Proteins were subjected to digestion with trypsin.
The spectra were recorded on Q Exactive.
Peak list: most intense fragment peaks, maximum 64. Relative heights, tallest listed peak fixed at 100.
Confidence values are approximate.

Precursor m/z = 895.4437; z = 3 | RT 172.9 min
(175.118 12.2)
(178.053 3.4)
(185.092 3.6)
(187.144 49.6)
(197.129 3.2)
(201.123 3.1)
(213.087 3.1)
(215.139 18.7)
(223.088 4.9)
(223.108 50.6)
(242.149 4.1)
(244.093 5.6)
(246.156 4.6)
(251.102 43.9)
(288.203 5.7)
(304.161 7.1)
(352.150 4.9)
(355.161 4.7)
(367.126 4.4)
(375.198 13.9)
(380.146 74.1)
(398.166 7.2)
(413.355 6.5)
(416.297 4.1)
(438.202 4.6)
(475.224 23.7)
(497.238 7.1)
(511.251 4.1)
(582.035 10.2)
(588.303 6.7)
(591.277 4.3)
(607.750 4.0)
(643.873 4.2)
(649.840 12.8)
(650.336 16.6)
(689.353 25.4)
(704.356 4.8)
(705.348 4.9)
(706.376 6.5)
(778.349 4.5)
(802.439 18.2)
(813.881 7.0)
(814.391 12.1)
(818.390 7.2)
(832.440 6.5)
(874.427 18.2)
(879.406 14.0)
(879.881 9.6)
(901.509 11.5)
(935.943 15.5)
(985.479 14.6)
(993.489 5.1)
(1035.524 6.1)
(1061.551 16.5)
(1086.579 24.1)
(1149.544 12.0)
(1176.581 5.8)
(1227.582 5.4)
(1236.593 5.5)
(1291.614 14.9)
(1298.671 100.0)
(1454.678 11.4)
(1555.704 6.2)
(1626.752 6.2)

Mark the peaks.
mz,ion
175.118,y1 +R
246.156,y2 +A
375.198,y3 +E
591.277,y5 +TD
704.356,y6 +L
832.440,y7 +K
1061.551,y10 +GAT
1176.581,y11 +D
1291.614,y12 +D
1454.678,y13 +Y
1555.704,y14 +T
1626.752,y15 +A
813.881,y15^2
879.406,y16^2 +M
935.943,y17^2 +L
985.479,y18^2 +V
215.139,b2 +TI
197.129,b2-18
497.238,b5-18
187.144,a2
244.093,DGA internal
380.146,TYD internal

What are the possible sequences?
TIQDGTVVLMATYDDGATKLTDEAR (confidence 0.99)

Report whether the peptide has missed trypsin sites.
Missed sites: 1, after K19.